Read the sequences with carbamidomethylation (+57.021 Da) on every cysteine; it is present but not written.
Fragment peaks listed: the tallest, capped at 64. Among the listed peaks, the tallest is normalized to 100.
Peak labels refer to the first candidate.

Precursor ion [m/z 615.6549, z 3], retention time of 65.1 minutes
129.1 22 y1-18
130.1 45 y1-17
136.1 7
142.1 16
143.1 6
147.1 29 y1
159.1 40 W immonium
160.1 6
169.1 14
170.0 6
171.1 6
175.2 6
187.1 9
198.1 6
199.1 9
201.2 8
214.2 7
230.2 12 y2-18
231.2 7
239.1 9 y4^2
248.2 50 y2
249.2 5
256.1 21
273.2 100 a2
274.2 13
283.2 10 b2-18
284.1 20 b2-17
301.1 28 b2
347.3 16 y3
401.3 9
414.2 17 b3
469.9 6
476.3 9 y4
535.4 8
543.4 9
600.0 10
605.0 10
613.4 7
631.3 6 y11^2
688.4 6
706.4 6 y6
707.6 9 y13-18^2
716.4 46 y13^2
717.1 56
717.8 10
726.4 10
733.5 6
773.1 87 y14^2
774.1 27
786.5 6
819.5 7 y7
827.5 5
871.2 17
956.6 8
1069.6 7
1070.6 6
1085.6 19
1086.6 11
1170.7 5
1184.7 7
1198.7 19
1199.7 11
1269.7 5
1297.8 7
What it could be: {"NWLGLNRGDLTEEVTK": "99%"}
Modifications: none; Elemental formula: C80H129N23O27; Calculated mass: 1843.9428 Da; Mass error: +0.0 ppm; Matched intensity: 55%; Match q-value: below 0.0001; Species: Mycolicibacterium smegmatis; Measured neutral mass: 1843.943 Da

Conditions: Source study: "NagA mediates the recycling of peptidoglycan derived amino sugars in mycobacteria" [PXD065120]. Biological source: Mycolicibacterium smegmatis. The sample: material: whole cells; medium: Middlebrook 7H9; time: mid-exponential phase (OD600 0.8); genotype: wild type. The proteins underwent trypsin digestion. These spectra were measured on Orbitrap Fusion. Expect fragment mass errors of up to 0.5 m/z.